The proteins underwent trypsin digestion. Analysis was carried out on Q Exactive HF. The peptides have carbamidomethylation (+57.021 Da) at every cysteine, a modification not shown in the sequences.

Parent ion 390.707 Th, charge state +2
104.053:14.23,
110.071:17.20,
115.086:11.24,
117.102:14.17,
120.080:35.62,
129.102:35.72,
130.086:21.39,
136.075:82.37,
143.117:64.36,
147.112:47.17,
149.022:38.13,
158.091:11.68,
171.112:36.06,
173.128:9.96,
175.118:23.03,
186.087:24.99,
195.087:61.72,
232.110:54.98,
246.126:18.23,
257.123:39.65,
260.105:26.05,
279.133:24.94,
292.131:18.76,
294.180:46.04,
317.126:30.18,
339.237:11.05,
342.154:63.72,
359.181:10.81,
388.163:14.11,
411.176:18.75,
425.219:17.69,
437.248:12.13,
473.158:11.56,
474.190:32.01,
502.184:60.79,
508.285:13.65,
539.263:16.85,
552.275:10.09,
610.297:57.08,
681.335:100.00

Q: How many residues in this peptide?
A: Residue count: 7.

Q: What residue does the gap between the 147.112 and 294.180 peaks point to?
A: It works out to 147.068, which fits phenylalanine (F) (residue mass 147.068).

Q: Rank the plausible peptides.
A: VAANMFK
Confidence: very strong, 99%
Not ruled out: nothing close

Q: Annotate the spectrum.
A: {"681.34": "y6", "143.12": "a2", "610.30": "y5", "147.11": "y1", "294.18": "y2", "257.12": "AAN internal", "171.11": "b2", "129.10": "y1-H2O", "120.08": "imm F", "317.13": "ANM internal", "130.09": "y1-NH3", "425.22": "y3", "539.26": "y4", "104.05": "imm M", "388.16": "AANM internal"}

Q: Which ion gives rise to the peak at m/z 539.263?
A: m/z 539.263: y4, the last 4 residues (NMFK), charge 1+.

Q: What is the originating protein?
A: Uncharacterized protein LOC116291200 (LOC116291200, A0A6P8HNJ6, Actinia tenebrosa), residues 174 to 180.

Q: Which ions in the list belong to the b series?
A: b2.